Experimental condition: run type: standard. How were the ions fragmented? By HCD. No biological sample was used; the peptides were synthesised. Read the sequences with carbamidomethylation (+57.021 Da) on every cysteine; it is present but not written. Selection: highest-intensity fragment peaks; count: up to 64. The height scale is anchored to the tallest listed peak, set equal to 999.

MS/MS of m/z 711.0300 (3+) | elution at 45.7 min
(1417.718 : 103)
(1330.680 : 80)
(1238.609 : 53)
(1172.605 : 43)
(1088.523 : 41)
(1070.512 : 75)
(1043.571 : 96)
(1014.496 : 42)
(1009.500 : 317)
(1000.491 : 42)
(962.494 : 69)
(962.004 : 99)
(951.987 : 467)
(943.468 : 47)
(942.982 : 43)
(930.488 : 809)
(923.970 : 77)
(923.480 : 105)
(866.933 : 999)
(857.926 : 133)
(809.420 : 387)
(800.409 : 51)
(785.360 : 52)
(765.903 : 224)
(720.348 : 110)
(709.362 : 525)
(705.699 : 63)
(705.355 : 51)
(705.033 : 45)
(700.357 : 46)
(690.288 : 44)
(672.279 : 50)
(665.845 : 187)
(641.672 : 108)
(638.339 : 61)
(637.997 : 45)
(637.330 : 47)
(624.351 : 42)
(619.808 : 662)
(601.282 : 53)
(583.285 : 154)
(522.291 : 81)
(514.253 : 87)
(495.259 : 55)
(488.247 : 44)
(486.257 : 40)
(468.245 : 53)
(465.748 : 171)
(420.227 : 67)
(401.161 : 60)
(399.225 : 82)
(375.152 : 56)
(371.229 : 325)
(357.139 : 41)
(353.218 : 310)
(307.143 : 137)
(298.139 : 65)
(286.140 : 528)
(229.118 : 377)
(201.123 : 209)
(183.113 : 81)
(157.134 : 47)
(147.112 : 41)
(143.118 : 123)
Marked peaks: 147.112 y1+, 307.143 y2+, 420.227 y3+, 583.285 y4+, 720.348 y5+, 930.488 y7+, 465.748 y7++, 1043.571 y8+, 522.291 y8++, 1172.605 y9+, 637.330 y10++, 1330.680 y11+, 665.845 y11++, 1417.718 y12+, 709.362 y12++, 765.903 y13++, 809.420 y14++, 866.933 y15++, 923.480 y16++, 951.987 y17++, 1009.500 y18++, 229.118 b2+, 286.140 b3+, 399.225 b4+, 514.253 b5+, 601.282 b6+, 1088.523 b11+, 700.357 y12-H2O++, 800.409 y14-H2O++, 857.926 y15-H2O++, 942.982 y17-H2O++, 943.468 y17-NH3++, 1000.491 y18-H2O++, 1070.512 b11-H2O+, 201.123 a2+, 371.229 a4+, 486.257 a5+, 705.033 precursor-H2O+++, 705.355 precursor-NH3+++, 375.152 internal SGTE, 624.351 internal PLHYI
Putative IDs:
1. LDGIDSLSGTEIPLHYICK - 99%
Chemical formula: C94H151N23O31S; Theoretical neutral mass: 2130.0667 Da; Mass error: +0.7 ppm; Matched intensity: 77%; Bonds covered: 17 of 18; Measured neutral mass: 2130.068 Da; Residues the ladder does not order: P13-L14